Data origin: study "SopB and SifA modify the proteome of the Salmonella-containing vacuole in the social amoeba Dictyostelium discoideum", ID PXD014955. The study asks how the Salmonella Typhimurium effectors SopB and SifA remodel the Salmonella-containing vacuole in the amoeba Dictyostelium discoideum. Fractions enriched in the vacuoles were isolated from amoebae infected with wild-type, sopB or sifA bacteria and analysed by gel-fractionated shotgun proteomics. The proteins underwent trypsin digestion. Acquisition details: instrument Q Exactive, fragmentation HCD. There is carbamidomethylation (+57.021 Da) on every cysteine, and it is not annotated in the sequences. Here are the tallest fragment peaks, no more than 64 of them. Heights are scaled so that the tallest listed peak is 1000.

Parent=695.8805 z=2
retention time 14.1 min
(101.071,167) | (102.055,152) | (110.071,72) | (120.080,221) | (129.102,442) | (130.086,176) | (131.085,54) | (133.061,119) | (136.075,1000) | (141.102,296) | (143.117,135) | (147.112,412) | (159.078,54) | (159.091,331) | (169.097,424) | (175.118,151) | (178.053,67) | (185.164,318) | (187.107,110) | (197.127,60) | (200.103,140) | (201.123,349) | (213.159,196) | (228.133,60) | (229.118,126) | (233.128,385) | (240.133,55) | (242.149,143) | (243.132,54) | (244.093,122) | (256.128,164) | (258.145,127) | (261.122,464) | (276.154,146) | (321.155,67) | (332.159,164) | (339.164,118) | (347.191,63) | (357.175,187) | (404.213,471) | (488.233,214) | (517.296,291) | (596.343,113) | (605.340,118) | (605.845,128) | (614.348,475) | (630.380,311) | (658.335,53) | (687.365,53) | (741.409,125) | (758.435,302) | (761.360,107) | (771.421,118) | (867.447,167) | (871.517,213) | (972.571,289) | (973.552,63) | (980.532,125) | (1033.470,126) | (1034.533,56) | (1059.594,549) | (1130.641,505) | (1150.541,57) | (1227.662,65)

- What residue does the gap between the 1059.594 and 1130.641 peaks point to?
  The observed gap, 71.047, agrees with the residue mass of alanine (A), 71.037.

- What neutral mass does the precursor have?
  It comes to 1389.746 Da, via (m/z − 1.00728) × 2.

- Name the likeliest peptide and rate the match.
  YPASTIQILGAEK - firm

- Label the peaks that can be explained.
  101.071 imm Q
102.055 imm E
129.102 y(1)-H2O
130.086 y(1)-NH3
136.075 imm Y
141.102 internal PA-CO
147.112 y(1)
169.097 internal PA
233.128 a(2)
242.149 internal IQ
256.128 internal PAS
258.145 y(2)-H2O
261.122 b(2)
276.154 y(2)
332.159 b(3)
347.191 y(3)
357.175 internal PAST
404.213 y(4)
517.296 y(5)
605.340 y(12)-H2O++
605.845 y(12)-H2O++ isotope
614.348 y(12)++
630.380 y(6)
687.365 precursor-NH3++
741.409 y(7)-NH3
758.435 y(7)
871.517 y(8)
972.571 y(9)
1059.594 y(10)
1130.641 y(11)

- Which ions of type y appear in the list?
  y1, y2, y3, y4, y5, y6, y7, y8, y9, y10, y11 and y12.

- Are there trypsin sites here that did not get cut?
  Zero.

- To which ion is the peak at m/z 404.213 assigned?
  The signal at m/z 404.213 is annotated y(4): the last 4 residues (GAEK), charge 1+.